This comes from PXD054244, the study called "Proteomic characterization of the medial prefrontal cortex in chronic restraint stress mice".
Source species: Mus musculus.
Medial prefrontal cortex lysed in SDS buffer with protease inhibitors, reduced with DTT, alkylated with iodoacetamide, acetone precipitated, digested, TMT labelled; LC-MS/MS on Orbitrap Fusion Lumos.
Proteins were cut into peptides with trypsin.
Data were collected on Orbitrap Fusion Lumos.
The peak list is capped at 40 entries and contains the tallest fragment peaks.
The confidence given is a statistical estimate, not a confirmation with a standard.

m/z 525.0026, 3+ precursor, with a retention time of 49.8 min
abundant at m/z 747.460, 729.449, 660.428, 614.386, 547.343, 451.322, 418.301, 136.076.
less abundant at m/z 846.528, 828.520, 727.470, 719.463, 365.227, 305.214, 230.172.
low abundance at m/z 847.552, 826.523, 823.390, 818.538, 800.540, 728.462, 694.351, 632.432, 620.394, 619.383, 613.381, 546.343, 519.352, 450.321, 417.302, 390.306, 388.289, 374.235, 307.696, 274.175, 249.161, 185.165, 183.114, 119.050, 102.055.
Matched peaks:
mz,ion
614.386,y2
729.449,b4-H2O
451.322,y1
747.460,b4
547.343,b2
136.076,immonium Y
660.428,b3
418.301,b1
727.470,y3
828.520,b5-H2O
846.528,b5
305.214,intact tag
719.463,a4
390.306,a1
519.352,a2
818.538,a5
632.432,a3
102.055,immonium E
307.696,y2++
Matches: {"[TMTpro]-LELSVLYK[TMTpro]": 0.99}
Chemical formula: C62[13C]14H127N11[15N]4O19
Error: +4.8 ppm
Matched intensity: 87%
Bonds covered: 7 of 7
Protein match: Ubiquitin thioesterase OTUB1 (Otub1, Q7TQI3)
Taxon: Mus musculus
Order taken from the database: none